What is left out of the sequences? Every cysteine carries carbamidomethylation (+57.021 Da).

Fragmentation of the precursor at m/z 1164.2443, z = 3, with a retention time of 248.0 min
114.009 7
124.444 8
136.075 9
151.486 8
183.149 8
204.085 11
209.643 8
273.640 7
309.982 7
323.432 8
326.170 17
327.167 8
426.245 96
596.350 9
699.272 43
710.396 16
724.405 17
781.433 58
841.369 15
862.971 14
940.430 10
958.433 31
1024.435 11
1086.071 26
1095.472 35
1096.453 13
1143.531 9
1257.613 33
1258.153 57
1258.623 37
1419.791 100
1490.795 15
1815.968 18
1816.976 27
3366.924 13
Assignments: [(326.170, "int. PDL"), (426.245, "y4"), (596.350, "y6"), (699.272, "int. PCSPQE"), (710.396, "y15(2+)"), (724.405, "y8"), (781.433, "y9"), (958.433, "b11-H2O"), (1257.613, "y25(2+)"), (1419.791, "y15"), (1815.968, "y19"), (1816.976, "y19 iso1")]
Best match: GESVASTASSVPCSPQEPDLAPLDLSLGGAGIPGPR as its M+1 isotope
Confidence in the match: low
Measured neutral mass: 3489.711 Da (M+1 peak)

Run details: The sample comes from Homo sapiens. Sample conditions: fraction: 08. The protease used was trypsin. Fragmentation = HCD.